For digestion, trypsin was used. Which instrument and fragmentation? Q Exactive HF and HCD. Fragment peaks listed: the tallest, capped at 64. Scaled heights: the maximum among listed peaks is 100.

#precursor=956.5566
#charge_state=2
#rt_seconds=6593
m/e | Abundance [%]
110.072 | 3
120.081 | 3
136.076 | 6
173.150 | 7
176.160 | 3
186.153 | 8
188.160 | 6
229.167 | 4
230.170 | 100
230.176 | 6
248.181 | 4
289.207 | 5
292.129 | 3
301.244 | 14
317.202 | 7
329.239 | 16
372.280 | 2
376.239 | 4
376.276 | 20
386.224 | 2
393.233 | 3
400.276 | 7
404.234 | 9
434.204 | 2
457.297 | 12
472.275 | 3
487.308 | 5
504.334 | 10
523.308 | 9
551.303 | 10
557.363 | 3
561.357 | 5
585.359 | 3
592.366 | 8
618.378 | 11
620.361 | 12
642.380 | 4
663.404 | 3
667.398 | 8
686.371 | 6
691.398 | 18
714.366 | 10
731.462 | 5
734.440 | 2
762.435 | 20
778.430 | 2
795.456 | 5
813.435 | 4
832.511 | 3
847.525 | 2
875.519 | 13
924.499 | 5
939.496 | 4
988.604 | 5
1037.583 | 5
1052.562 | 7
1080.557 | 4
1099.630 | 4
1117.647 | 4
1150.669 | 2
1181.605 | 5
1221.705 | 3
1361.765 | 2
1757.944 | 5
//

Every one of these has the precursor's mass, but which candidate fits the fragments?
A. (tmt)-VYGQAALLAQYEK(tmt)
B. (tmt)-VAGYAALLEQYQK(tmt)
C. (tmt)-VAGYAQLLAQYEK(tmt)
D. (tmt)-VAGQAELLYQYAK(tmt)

Answer B: (tmt)-VAGYAALLEQYQK(tmt). b and y ions matched in the spectrum: 2 for A, 17 for B, 7 for C and 5 for D.

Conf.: very high
Peak labels: 230.170 is whole tag | 376.276 is y1 | 762.435 is b6 | 691.398 is b5 | 329.239 is b1 | 301.244 is a1 | 875.519 is b7 | 620.361 is b4 | 457.297 is b3 | 504.334 is y2 | 592.366 is a4 | 667.398 is y3 | 400.276 is b2 | 136.076 is imm(Y) | 988.604 is b8 | 795.456 is y4 | 924.499 is y5 | 487.308 is y2-NH3 | 1037.583 is y6 | 1117.647 is b9 | 1099.630 is b9-H2O | 1221.705 is y8 | 663.404 is a5 | 292.129 is internal-QY | 778.430 is y4-NH3 | 372.280 is a2 | 1150.669 is y7 | 734.440 is a6 | 847.525 is a7